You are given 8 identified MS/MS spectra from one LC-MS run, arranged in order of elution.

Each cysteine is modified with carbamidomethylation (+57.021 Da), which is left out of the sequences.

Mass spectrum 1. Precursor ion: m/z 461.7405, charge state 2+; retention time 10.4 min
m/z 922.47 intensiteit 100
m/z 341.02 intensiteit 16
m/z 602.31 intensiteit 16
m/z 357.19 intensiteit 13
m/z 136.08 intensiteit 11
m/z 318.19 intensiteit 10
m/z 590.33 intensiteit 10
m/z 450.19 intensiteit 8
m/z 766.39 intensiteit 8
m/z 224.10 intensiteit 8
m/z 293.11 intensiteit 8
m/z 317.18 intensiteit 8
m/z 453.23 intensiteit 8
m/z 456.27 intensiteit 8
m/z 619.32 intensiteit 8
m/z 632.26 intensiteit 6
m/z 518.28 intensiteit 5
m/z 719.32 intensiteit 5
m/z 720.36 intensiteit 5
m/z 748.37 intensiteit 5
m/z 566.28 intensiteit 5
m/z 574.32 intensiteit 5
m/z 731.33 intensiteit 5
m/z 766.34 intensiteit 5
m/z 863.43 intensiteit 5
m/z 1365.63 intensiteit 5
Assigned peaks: 566.28 y4 | 766.39 y6 | 357.19 b3 | 456.27 b4 | 619.32 b5 | 748.37 b6 | 450.19 y3-NH3 | 602.31 b5-NH3 | 731.33 b6-NH3 | 453.23 prec-NH3++ | 922.47 prec | 136.08 imm(Y)
Suggested sequence: RAEVYER - very high, 99%
Chemical formula: C39H63N13O13
Theoretical neutral mass: 921.4668 Da
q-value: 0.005
Observed mass: 921.466 Da

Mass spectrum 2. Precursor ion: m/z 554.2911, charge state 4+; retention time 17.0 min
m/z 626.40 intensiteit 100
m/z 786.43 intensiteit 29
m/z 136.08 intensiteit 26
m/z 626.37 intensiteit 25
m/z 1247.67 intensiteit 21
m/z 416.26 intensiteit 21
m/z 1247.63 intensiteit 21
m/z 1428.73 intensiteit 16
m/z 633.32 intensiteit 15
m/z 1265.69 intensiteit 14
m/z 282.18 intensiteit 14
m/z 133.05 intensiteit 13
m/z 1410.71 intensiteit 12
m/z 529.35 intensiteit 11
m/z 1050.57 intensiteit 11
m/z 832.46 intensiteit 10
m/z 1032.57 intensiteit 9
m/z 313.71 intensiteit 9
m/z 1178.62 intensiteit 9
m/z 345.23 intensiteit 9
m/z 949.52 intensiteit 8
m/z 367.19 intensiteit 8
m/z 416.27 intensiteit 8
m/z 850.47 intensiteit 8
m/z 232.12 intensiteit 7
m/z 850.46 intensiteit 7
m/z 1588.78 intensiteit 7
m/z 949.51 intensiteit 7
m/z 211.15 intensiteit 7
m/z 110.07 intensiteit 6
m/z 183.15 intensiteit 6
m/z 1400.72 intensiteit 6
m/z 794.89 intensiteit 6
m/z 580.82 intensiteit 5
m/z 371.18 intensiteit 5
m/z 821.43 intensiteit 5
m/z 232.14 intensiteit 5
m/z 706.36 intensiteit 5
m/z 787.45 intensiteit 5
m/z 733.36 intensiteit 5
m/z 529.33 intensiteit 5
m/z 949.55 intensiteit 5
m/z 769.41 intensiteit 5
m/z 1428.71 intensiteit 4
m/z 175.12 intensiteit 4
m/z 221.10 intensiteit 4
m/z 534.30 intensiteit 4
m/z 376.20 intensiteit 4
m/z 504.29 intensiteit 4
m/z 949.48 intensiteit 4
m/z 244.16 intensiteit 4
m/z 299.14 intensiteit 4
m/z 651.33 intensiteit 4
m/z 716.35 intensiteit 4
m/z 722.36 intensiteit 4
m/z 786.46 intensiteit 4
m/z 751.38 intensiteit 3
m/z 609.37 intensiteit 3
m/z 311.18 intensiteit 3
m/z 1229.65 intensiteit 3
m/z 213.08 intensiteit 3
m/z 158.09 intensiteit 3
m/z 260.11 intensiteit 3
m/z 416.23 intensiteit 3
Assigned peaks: 175.12 y1 | 232.14 y2 | 345.23 y3 | 416.26 y4 | 529.35 y5 | 626.40 y6 | 313.71 y6++ | 786.43 y7 | 949.48 y8 | 751.38 b7 | 376.20 b7++ | 850.46 b8 | 949.52 b9 | 1050.57 b10 | 1178.62 b11 | 1265.69 b12 | 633.32 b12++ | 1428.71 b13 | 1588.78 b14 | 794.89 b14++ | 158.09 y1-NH3 | 609.37 y6-NH3 | 769.41 y7-NH3 | 1247.63 y11-H2O | 733.36 b7-H2O | 367.19 b7-H2O++ | 832.46 b8-H2O | 1032.57 b10-H2O | 580.82 b11-H2O++ | 1247.67 b12-H2O | 1410.71 b13-H2O | 706.36 b13-NH3++ | 1400.72 a13 | 183.15 int PL-CO | 211.15 int PL | 282.18 int PLA | 371.18 int CPL | 110.07 imm(H) | 133.05 imm(C(cam)) | 136.08 imm(Y)
Suggested sequence: KANAQHTVVTQSYCPLALGR - very high, 99%
Chemical formula: C95H156N30O29S
Theoretical neutral mass: 2213.1375 Da
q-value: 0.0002
Observed mass: 2213.135 Da

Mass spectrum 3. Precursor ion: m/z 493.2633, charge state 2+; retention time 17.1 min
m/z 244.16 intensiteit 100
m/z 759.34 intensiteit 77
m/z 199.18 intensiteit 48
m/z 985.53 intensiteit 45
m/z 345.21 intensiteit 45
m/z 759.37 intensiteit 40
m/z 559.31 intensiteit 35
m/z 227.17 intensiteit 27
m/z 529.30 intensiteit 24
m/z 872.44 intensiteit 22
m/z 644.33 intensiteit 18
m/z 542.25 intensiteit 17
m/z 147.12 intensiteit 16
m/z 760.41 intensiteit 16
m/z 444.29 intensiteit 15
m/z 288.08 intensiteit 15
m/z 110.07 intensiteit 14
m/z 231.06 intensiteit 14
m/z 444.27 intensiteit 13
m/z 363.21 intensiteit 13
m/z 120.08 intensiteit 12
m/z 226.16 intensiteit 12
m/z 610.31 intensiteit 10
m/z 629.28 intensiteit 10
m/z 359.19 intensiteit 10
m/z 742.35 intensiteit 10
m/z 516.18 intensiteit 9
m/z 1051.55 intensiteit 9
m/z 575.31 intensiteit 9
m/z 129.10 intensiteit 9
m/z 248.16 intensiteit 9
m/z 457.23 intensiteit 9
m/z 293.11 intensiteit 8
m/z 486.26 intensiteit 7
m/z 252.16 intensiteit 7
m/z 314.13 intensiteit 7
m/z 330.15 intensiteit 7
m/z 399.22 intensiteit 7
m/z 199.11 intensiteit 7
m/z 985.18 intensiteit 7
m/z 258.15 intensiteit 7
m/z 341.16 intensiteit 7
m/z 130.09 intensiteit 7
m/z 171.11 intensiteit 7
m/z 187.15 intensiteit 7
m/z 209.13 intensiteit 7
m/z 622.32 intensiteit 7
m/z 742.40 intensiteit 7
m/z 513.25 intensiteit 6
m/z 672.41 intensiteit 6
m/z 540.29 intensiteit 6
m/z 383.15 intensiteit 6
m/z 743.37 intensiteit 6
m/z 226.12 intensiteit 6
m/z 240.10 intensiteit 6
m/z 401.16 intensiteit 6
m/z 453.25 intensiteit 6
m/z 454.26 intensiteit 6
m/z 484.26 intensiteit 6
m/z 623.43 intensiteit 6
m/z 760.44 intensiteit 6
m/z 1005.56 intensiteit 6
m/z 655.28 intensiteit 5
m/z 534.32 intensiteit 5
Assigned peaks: 147.12 y1 | 244.16 y2 | 359.19 y3 | 529.30 y5 | 644.33 y6 | 759.34 y7 | 872.44 y8 | 227.17 b2 | 457.23 b4 | 742.35 b7 | 129.10 y1-H2O | 130.09 y1-NH3 | 226.16 y2-H2O | 454.26 y4-H2O | 199.18 a2 | 484.26 prec-H2O++ | 985.53 prec | 171.11 int GL | 231.06 int DD | 288.08 int DDG | 401.16 int LDDG
Suggested sequence: LLDDGLDPK - very high, 99%
Chemical formula: C43H72N10O16
Theoretical neutral mass: 984.5128 Da
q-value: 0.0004
Observed mass: 984.512 Da

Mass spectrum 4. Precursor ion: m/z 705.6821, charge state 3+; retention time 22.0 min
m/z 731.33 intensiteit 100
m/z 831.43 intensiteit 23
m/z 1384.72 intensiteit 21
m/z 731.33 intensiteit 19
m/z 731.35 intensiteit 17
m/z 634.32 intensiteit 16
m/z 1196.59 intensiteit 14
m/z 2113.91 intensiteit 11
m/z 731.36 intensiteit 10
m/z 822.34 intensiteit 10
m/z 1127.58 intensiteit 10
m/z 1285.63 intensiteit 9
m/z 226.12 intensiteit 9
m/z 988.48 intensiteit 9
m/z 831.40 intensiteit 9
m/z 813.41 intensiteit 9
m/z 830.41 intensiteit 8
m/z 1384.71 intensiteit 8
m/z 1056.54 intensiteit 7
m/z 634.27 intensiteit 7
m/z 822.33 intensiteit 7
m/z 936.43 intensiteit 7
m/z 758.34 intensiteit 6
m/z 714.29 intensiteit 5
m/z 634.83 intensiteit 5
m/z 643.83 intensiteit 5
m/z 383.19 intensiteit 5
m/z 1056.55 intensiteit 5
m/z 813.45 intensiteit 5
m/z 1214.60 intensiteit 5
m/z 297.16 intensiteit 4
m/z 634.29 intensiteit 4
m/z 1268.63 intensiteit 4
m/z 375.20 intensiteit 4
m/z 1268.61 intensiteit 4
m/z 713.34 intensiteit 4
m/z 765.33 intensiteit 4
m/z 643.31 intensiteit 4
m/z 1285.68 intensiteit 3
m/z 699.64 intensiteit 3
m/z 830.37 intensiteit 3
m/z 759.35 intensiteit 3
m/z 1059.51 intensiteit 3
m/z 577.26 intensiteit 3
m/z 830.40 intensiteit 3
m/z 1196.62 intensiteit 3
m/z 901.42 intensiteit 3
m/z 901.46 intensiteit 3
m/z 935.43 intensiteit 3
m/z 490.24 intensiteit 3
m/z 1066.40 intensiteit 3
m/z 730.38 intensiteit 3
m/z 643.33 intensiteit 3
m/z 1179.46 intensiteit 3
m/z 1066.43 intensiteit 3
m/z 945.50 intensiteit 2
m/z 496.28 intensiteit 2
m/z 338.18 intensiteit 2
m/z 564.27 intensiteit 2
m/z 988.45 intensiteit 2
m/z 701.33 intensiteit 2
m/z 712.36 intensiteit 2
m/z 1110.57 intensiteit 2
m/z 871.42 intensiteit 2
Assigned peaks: 375.20 y3 | 490.24 y4 | 577.26 y5 | 634.27 y6 | 731.33 y7 | 830.40 y8 | 901.42 y9 | 988.48 y10 | 1059.51 y11 | 496.28 b5 | 730.38 b7 | 831.43 b8 | 1056.54 b10 | 1127.58 b11 | 1214.60 b12 | 1285.63 b13 | 1384.71 b14 | 713.34 y7-H2O | 714.29 y7-NH3 | 634.29 y13-NH3++ | 758.34 y15-NH3++ | 712.36 b7-H2O | 813.41 b8-H2O | 1110.57 b11-NH3 | 1196.59 b12-H2O | 1268.61 b13-NH3 | 297.16 int PQA | 383.19 int PGLD
Suggested sequence: LPGLDSFTPQASAVPGSDAER - very high, 98%
Chemical formula: C91H143N25O33
Theoretical neutral mass: 2114.0280 Da
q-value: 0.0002
Observed mass: 2114.024 Da

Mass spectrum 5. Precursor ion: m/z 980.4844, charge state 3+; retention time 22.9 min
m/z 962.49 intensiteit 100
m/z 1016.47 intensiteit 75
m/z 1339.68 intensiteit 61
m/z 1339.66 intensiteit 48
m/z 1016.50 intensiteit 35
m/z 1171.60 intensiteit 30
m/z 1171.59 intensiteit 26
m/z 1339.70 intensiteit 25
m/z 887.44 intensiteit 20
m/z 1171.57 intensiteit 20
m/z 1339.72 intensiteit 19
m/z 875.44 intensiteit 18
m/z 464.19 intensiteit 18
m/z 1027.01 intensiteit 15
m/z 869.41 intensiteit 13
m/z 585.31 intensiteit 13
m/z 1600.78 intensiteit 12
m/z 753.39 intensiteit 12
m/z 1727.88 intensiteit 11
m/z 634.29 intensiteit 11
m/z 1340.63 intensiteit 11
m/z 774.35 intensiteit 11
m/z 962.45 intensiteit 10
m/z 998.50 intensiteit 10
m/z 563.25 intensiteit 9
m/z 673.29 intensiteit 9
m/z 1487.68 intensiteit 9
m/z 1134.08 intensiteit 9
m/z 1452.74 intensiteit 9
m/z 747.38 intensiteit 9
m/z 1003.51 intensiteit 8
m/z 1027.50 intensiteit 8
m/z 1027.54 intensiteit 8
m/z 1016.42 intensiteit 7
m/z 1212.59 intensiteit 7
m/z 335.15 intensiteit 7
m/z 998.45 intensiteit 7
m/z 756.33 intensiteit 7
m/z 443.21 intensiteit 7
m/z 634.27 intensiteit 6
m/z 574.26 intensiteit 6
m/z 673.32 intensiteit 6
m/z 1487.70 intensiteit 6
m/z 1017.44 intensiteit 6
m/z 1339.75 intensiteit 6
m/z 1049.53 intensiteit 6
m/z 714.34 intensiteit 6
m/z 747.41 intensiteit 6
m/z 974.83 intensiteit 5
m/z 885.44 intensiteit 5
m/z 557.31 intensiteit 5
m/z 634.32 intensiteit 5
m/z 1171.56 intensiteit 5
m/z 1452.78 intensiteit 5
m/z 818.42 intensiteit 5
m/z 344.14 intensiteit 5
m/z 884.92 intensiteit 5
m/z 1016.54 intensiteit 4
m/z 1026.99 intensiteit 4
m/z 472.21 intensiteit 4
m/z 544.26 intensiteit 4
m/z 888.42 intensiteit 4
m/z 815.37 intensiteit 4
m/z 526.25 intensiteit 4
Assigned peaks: 335.15 y2 | 464.19 y3 | 563.25 y4 | 634.29 y5 | 747.38 y6 | 818.42 y7 | 875.44 y8 | 1003.51 y9 | 1171.59 y11 | 1339.68 y13 | 1452.78 y14 | 1727.88 y16 | 962.49 y18++ | 1027.01 y19++ | 1134.08 y21++ | 344.14 b3 | 443.21 b4 | 544.26 b5 | 673.29 b6 | 774.35 b7 | 887.44 b8 | 1016.47 b9 | 1212.59 b11 | 1340.63 b12 | 1487.70 b13 | 1600.78 b14 | 526.25 b5-H2O | 756.33 b7-H2O | 869.41 b8-H2O | 998.45 b9-H2O | 974.83 prec-NH3+++ | 585.31 int PVQM[+15.9949]L | 1027.50 y19++ M+1
Suggested sequence: LDDVTETLEPVQM[+15.9949]LPAPAQGALAVECR - very high, 99%
Chemical formula: C125H207N33O44S2
Theoretical neutral mass: 2938.4416 Da
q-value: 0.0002
Observed mass: 2938.431 Da

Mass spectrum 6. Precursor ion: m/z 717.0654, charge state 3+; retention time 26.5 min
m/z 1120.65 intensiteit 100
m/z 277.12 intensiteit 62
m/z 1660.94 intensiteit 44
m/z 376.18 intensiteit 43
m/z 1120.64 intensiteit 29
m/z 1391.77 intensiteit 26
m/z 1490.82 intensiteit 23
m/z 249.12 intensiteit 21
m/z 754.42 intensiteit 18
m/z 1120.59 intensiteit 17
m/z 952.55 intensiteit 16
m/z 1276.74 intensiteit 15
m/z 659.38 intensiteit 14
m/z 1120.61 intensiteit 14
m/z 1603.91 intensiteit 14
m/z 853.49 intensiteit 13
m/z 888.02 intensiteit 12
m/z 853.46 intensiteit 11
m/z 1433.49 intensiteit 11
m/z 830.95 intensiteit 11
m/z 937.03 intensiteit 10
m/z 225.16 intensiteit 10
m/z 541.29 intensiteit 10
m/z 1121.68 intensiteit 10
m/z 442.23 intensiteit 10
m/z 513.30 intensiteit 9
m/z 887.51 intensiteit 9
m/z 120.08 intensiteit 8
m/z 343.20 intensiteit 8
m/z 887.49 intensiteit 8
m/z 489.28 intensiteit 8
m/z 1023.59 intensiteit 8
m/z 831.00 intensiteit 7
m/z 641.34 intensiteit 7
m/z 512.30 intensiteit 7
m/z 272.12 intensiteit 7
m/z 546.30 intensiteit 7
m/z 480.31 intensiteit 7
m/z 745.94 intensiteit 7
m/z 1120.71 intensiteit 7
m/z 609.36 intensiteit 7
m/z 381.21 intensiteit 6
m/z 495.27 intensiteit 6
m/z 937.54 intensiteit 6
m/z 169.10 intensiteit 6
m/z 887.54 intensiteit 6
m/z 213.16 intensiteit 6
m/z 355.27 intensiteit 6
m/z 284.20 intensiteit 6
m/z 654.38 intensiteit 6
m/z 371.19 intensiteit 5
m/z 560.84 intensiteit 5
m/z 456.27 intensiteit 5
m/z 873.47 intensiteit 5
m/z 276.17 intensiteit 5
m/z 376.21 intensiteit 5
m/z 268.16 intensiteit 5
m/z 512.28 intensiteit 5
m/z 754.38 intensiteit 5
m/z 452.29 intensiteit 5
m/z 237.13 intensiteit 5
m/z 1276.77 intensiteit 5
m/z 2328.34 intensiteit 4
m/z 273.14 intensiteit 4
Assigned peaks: 276.17 y2 | 512.30 y4 | 641.34 y5 | 754.42 y6 | 853.49 y7 | 952.55 y8 | 1023.59 y9 | 1120.65 y10 | 560.84 y10++ | 1276.74 y12 | 1391.77 y13 | 1490.82 y14 | 745.94 y14++ | 1603.91 y15 | 1660.94 y16 | 887.51 y17++ | 937.03 y18++ | 277.12 b2 | 376.18 b3 | 489.28 b4 | 546.30 b5 | 659.38 b6 | 873.47 b8 | 937.54 b18++ | 495.27 y4-NH3 | 249.12 a2 | 169.10 int PA | 213.16 int VL | 268.16 int VPA | 272.12 int VDG | 284.20 int LGL | 371.19 int VDGV | 609.36 int PAVVLE | 120.08 imm(F) | 888.02 y17++ M+1
Suggested sequence: FEVLGLVDGVPAVVLEHVTR - high, 90%
Chemical formula: C99H161N25O28
Theoretical neutral mass: 2148.1943 Da
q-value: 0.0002
Observed mass: 2148.174 Da

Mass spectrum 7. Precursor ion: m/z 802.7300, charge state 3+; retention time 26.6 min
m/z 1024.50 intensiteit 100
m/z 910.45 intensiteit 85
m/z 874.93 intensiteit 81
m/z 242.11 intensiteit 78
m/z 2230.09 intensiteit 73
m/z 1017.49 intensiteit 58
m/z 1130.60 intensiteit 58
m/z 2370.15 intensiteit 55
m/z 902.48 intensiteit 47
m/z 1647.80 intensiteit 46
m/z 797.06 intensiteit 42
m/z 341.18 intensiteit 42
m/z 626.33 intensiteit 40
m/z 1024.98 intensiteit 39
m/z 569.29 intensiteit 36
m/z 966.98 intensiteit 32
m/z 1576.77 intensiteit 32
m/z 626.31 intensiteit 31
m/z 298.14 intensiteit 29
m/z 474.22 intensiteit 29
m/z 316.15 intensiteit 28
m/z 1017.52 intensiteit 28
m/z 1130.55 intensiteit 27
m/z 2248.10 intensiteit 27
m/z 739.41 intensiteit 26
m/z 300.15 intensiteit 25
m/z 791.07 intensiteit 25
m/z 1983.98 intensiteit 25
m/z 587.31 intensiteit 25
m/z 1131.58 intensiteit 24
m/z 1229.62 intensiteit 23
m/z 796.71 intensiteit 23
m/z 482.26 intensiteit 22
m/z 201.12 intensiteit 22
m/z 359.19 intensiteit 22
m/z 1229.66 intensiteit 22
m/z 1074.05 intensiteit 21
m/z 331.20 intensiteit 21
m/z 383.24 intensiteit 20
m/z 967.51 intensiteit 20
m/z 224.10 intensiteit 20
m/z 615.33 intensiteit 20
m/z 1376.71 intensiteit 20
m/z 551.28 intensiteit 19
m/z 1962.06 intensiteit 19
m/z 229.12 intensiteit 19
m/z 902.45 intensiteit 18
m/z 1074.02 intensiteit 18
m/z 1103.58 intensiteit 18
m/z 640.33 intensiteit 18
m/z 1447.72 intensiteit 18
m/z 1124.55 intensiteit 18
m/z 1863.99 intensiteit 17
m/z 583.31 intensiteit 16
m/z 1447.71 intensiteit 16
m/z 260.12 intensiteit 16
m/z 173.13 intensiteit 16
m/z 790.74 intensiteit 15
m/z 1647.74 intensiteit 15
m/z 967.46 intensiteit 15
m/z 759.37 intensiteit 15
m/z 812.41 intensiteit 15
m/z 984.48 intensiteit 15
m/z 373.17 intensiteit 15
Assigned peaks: 383.24 y3 | 626.33 y5 | 739.41 y6 | 902.48 y7 | 1017.49 y8 | 1130.60 y9 | 1229.66 y10 | 615.33 y10++ | 1376.71 y11 | 1447.72 y12 | 1576.77 y13 | 1647.80 y14 | 874.93 y15++ | 910.45 y16++ | 966.98 y17++ | 1024.50 y18++ | 1074.05 y19++ | 2248.10 y20 | 1124.55 y20++ | 260.12 b3 | 359.19 b4 | 474.22 b5 | 587.31 b6 | 759.37 b8 | 1130.55 b21++ | 1983.98 y18-CH4SO | 2230.09 y20-H2O | 242.11 b3-H2O | 341.18 b4-H2O | 569.29 b6-H2O | 640.33 b7-H2O | 812.41 b9-H2O | 331.20 a4 | 796.71 prec-H2O+++ | 797.06 prec-NH3+++ | 173.13 int TV-CO | 201.12 int TV | 229.12 int DL | 298.14 int TVD-H2O | 300.15 int DLA | 316.15 int TVD | 373.17 int ATAE
Suggested sequence: ASTVDLATAEAM[+15.9949]VLDYINEHVK - very high, 99%
Chemical formula: C104H168N26O37S
Theoretical neutral mass: 2405.1784 Da
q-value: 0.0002
Observed mass: 2405.168 Da

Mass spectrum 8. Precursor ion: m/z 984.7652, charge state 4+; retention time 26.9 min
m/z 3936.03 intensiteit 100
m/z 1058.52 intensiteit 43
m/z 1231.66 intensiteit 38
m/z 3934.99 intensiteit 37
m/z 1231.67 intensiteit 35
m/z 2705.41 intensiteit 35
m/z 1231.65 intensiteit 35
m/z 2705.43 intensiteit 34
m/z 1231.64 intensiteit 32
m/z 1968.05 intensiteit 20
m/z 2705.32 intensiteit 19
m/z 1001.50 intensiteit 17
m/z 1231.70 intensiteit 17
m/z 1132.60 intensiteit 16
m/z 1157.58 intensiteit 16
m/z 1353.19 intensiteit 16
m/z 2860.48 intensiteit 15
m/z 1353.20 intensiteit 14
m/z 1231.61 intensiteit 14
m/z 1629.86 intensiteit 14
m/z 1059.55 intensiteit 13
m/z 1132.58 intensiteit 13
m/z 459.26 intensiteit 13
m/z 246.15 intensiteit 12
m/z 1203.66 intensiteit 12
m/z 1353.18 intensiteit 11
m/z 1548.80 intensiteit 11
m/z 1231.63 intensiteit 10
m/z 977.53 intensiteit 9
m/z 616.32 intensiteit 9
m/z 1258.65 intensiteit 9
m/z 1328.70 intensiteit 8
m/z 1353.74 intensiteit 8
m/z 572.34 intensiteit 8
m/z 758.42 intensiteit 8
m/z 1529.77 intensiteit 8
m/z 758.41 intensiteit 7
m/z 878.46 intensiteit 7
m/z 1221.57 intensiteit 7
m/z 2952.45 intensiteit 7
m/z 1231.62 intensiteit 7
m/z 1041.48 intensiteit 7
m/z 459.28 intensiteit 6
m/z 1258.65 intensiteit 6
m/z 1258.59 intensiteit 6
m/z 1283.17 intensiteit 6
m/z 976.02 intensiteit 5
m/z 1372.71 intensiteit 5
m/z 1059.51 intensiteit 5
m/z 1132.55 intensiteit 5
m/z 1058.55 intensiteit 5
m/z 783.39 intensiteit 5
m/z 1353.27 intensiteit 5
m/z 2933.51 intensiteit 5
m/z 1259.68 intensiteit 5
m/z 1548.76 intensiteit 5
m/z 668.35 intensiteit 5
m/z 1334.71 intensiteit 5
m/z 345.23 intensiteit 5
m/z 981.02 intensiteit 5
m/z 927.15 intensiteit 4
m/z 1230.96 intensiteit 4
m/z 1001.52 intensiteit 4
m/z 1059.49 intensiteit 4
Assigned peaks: 246.15 y2 | 345.23 y3 | 459.26 y4 | 572.34 y5 | 758.42 y7 | 1001.50 y9 | 1058.52 y10 | 1157.58 y11 | 1258.65 y12 | 2705.41 y25 | 1353.20 y25++ | 1132.60 b12 | 1231.66 b13 | 616.32 b13++ | 1328.70 b14 | 1283.17 b25++ | 1041.48 y10-NH3 | 1353.74 y13-H2O | 2933.51 y27-H2O | 783.39 b8-NH3 | 2860.48 b28-H2O | 1203.66 a13 | 3936.03 prec | 1059.51 y10 M+1
Suggested sequence: GPHPIQGIGAGFVPPVLDQDLVDEIITVGNEDALNVAR - high, 90%
Chemical formula: C175H279N47O56
Theoretical neutral mass: 3935.0429 Da
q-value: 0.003
Observed mass: 3935.032 Da

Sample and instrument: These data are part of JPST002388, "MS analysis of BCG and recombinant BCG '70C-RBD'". The peptides result from digestion with trypsin. Data were collected on TripleTOF 5600.